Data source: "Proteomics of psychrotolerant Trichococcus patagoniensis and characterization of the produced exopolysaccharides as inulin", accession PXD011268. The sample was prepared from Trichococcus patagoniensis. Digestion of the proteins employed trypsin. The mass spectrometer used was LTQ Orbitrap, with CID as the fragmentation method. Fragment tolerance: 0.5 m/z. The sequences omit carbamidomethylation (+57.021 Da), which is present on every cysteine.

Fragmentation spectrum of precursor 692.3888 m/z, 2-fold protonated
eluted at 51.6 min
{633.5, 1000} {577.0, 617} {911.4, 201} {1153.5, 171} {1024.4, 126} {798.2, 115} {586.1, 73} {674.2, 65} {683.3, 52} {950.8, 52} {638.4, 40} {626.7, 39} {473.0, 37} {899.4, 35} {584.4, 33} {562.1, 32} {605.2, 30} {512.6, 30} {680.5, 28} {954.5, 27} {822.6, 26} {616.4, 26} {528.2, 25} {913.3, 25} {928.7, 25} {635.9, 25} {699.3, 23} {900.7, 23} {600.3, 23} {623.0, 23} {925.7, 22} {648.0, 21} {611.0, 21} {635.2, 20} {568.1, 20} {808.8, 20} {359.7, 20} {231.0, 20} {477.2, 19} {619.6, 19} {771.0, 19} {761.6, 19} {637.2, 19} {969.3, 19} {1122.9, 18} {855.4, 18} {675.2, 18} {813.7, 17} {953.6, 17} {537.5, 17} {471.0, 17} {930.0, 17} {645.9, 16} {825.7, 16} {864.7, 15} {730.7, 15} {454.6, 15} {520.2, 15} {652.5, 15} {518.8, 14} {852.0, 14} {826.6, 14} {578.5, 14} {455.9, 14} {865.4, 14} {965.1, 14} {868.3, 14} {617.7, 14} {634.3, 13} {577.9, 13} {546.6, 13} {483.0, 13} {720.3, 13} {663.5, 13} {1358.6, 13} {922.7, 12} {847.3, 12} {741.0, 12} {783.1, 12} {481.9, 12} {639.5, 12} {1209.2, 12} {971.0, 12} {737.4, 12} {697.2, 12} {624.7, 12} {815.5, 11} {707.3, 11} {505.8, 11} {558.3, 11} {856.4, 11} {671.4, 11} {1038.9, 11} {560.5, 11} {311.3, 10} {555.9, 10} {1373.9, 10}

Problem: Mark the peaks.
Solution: [(473.0, "y4"), (568.1, "b6"), (577.0, "b11++"), (586.1, "y5"), (633.5, "b12++"), (683.3, "prec-H2O++"), (699.3, "b7"), (798.2, "b8"), (911.4, "b9"), (913.3, "y8"), (1024.4, "b10"), (1153.5, "b11")]

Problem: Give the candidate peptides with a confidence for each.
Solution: RGDAAPMVIIELV, probability 99%

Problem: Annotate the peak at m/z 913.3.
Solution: mz=913.3; ion=y8; description=the last 8 residues (PMVIIELV), charge 1+

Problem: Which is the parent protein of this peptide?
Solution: Large ribosomal subunit protein bL17 (rplQ, A0A2T5IP66), residues 114 to 126.

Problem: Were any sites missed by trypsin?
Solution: Yes, 1: after R1.